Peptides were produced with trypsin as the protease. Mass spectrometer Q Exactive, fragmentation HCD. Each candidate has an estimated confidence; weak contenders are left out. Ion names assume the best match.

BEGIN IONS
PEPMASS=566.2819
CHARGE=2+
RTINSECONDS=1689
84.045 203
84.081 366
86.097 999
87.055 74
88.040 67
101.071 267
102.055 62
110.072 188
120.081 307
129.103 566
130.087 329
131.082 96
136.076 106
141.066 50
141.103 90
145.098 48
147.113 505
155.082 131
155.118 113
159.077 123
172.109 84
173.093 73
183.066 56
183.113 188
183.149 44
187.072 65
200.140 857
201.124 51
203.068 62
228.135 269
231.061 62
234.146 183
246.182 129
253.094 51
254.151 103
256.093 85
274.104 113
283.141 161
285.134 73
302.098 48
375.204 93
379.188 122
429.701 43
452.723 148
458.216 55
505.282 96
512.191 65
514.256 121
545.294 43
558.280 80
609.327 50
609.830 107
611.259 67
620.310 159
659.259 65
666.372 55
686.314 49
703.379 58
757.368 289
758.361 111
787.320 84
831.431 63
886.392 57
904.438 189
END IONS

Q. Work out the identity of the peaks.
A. {"84.081": "immonium K-NH3", "86.097": "immonium L/I", "87.055": "a1", "88.040": "immonium D", "110.072": "immonium H", "120.081": "immonium F", "129.103": "y1-H2O", "130.087": "y1-NH3", "147.113": "y1", "200.140": "a2", "228.135": "b2", "246.182": "y2", "253.094": "HD internal", "285.134": "FH internal", "375.204": "b3", "379.188": "y6^2+", "452.723": "y7^2+", "505.282": "y4", "512.191": "HDC(cam)V internal", "620.310": "y5", "757.368": "y6", "787.320": "b6", "886.392": "b7", "904.438": "y7"}

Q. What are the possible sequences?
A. NLFHDC(cam)VVK (prob. 0.99)

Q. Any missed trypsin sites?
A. No missed cleavages.

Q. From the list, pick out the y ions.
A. y1, y2, y4, y5, y6 and y7.

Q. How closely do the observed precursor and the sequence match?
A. The deviation from the calculated m/z of 566.2844 is -4.4 ppm.

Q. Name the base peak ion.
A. m/z 86.097 is identified as immonium L/I, representing the immonium ion of leucine or isoleucine.